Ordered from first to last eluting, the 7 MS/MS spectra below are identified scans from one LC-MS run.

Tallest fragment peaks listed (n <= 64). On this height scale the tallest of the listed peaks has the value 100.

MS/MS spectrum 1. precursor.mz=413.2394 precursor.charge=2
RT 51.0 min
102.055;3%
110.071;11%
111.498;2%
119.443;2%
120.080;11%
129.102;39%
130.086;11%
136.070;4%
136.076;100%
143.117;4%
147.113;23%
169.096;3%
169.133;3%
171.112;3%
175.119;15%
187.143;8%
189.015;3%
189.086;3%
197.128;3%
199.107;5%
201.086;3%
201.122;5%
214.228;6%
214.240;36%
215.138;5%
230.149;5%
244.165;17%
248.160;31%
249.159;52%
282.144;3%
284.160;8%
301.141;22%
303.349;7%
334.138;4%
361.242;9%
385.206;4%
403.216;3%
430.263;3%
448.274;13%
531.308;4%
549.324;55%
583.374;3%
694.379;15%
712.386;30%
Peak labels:
mz,ion
147.113,y1 +K
248.160,y2 +T
361.242,y3 +L
448.274,y4 +S
549.324,y5 +T
712.386,y6 +Y
129.102,y1-18
130.086,y1-17
230.149,y2-18
430.263,y4-18
531.308,y5-18
694.379,y6-18
249.159,a2
187.143,LT-28 internal
189.086,TS internal
197.128,LT-18 internal
201.122,SL internal
215.138,LT internal
403.216,TSLT internal
136.076,imm Y
Proposed sequence: LYTSLTK
Est. probability: 0.98
Theoretical neutral mass: 824.4644 Da
Share of listed intensity explained: 70%

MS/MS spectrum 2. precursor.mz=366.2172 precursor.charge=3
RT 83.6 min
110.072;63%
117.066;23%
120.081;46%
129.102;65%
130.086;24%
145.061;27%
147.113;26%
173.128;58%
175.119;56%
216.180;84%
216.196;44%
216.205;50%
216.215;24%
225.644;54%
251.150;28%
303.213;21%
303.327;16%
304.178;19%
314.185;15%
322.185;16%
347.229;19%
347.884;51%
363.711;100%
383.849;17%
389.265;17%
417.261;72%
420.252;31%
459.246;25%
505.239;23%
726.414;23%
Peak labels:
mz,ion
147.113,y1 +K
347.229,y3 +SI
726.414,y6 +HEI
363.711,y6(2+)
420.252,y7(2+) +I
145.061,b2 +GS
129.102,y1-18
130.086,y1-17
117.066,a2
110.072,imm H
Proposed sequence: GSLIHEISIK
Est. probability: 0.90
Theoretical neutral mass: 1095.6288 Da
Share of listed intensity explained: 35%

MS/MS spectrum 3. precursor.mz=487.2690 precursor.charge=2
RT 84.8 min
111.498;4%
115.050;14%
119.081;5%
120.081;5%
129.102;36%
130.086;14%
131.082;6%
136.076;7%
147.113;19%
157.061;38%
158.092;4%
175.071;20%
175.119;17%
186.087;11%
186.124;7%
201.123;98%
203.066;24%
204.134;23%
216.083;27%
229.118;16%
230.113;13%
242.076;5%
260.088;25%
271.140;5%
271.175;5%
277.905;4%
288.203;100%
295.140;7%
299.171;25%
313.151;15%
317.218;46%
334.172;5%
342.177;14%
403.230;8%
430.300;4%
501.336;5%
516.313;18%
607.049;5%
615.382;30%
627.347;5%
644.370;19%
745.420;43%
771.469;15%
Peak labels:
mz,ion
175.119,y1 +R
288.203,y2 +I
403.230,y3 +D
516.313,y4 +I
644.370,y5 +Q
745.420,y6 +T
229.118,b2 +DL
158.092,y1-17
271.175,y2-17
627.347,y5-17
201.123,a2
230.113,TQ internal
Proposed sequence: DLTQIDIR
Est. probability: 0.98
Theoretical neutral mass: 972.5240 Da
Share of listed intensity explained: 42%

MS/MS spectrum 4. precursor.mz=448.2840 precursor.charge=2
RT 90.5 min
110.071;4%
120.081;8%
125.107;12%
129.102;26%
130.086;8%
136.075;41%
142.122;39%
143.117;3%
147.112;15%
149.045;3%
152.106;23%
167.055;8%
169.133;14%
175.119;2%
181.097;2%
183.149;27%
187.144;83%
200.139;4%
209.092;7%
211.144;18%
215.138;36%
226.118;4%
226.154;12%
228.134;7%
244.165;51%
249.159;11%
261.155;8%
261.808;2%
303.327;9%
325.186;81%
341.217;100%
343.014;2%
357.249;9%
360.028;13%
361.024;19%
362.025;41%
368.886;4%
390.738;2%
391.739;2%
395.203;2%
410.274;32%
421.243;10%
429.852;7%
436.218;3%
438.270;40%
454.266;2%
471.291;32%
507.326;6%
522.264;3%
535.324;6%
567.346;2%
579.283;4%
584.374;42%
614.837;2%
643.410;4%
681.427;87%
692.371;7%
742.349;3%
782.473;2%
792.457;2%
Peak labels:
mz,ion
147.112,y1 +K
244.165,y2 +P
357.249,y3 +L
471.291,y4 +N
584.374,y5 +L
681.427,y6 +P
341.217,y6(2+)
782.473,y7 +T
391.739,y7(2+)
215.138,b2 +LT
129.102,y1-18
130.086,y1-17
226.154,y2-18
454.266,y4-17
567.346,y5-17
187.144,a2
183.149,PL-28 internal
200.139,LN-28 internal
211.144,PL internal
228.134,LN internal
325.186,PLN internal
438.270,PLNL internal
535.324,PLNLP internal
Proposed sequence: LTPLNLPK
Est. probability: 0.99
Theoretical neutral mass: 894.5539 Da
Share of listed intensity explained: 66%

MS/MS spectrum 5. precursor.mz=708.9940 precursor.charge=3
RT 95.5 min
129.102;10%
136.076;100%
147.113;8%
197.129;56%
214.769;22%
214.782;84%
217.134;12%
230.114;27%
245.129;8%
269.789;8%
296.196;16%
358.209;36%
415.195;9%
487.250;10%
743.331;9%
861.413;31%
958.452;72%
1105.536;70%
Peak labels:
mz,ion
147.113,y1 +K
358.209,y3 +PN
487.250,y4 +E
861.413,y7 +C(cam)TI
1105.536,y9 +PF
230.114,b2 +TQ
415.195,b4 +NA
743.331,b7 +EAQ
129.102,y1-18
217.134,PF-28 internal
245.129,PF internal
136.076,imm Y
Proposed sequence: TQNAEAQNYPFC(cam)TIEPNK
Est. probability: 0.90
Theoretical neutral mass: 2123.9582 Da
Share of listed intensity explained: 56%

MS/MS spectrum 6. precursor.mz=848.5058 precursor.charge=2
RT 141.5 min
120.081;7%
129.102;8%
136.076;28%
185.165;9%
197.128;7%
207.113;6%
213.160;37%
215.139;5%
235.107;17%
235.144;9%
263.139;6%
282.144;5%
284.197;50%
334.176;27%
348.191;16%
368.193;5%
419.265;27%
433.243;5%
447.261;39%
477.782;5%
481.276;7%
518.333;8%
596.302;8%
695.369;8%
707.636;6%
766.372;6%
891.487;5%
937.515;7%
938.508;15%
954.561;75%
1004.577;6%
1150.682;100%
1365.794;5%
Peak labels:
mz,ion
954.561,y9
477.782,y9(2+)
1150.682,y11 +PV
213.160,b2 +VL
284.197,b3 +A
447.261,b4 +Y
129.102,y1-18
185.165,a2
419.265,a4
197.128,VP internal
207.113,AY-28 internal
235.107,AY internal
235.144,YV-28 internal
263.139,YV internal
334.176,AYV internal
348.191,LAY internal
368.193,PGVN internal
481.276,PGVNI internal
596.302,PGVNID internal
136.076,imm Y
Proposed sequence: VLAYVPVPGVNIDVIK
Est. probability: 0.90
Theoretical neutral mass: 1694.9971 Da
Share of listed intensity explained: 85%

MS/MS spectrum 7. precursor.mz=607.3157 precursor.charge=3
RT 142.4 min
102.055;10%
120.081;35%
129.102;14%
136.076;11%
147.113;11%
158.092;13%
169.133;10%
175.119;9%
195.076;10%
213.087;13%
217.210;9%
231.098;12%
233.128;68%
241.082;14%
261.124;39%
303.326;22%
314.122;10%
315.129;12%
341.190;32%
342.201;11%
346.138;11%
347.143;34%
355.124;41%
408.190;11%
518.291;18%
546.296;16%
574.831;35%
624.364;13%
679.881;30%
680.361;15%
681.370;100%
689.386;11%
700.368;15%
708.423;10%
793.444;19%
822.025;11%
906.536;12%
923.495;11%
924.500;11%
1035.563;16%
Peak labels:
mz,ion
147.113,y1 +K
680.361,y5
793.444,y6 +L
906.536,y7 +I
1035.563,y8 +E
518.291,y8(2+)
574.831,y9(2+) +I
624.364,y10(2+) +V
129.102,y1-18
679.881,y11-18(2+)
241.082,b2-18
355.124,b3-18
102.055,a1
231.098,a2
315.129,ENA internal
342.201,EVI internal
120.081,imm F
Proposed sequence: EENAEVIEILKEFEK
Est. probability: 0.99
Theoretical neutral mass: 1818.9251 Da
Share of listed intensity explained: 40%
Likely interfering peptide: M(ox)ILATPGPVEIPYFVR (3+), giving y1 175.119, b5 546.296, y5 681.370, b7 700.368, y7 923.495

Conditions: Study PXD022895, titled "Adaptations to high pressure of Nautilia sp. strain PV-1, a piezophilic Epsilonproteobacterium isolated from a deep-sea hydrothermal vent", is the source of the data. Species of origin: Nautilia sp. PV-1. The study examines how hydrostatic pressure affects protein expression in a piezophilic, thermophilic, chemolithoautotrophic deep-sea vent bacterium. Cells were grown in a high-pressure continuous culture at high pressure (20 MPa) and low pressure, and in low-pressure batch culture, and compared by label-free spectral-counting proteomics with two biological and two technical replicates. The sample: strain: PV-1; material: cells; genome: NZ_CP026530. Digest: trypsin. Spectra from Q Exactive HF.